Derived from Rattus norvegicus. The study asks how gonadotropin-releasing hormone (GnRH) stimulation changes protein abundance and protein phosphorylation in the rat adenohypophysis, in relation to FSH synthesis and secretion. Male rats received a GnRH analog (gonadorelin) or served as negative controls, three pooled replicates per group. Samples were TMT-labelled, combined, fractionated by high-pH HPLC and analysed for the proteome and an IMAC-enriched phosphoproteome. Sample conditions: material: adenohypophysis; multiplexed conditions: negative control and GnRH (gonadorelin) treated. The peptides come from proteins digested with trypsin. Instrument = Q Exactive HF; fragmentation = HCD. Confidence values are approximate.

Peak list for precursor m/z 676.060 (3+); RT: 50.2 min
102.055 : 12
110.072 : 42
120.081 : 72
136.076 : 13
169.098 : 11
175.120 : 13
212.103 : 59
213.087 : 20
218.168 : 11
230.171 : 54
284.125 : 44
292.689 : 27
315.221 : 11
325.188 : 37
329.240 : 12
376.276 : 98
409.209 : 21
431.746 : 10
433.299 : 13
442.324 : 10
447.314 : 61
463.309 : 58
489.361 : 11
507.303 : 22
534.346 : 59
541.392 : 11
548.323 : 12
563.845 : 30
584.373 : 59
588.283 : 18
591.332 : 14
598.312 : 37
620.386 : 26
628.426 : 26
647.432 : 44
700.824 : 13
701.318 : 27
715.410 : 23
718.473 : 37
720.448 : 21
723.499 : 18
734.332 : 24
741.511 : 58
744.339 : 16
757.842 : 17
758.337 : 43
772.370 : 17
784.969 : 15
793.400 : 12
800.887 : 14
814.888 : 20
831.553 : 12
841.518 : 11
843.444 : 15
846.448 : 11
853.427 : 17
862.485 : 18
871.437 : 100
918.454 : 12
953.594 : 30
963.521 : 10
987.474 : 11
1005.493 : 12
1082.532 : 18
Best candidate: (+229.16)-DNEPSVPNLLALASK(+229.16)
Assignment confidence: 0.99
Competing matches: none
Modified residues: a TMT 6/10/11-plex tag on the N-terminus and a TMT 6/10/11-plex tag on K15; Elemental formula: C84[13C]8H154N20[15N]2O28; Monoisotopic mass: 2025.1512 Da; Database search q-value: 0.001; Species: Rattus norvegicus; Observed mass: 2025.158 Da; Stretches of unproven order: D1-E3, P4-S5, P7-N8
Assignments: 102.055: immonium E, 230.171: cleaved tag, 325.188: int(PNL), 376.276: y1, 463.309: y2, 534.346: y3, 588.283: b3, 647.432: y4, 718.473: y5, 772.370: b5, 831.553: y6, 843.444: a6, 853.427: b6-H2O, 871.437: b6, 1082.532: b8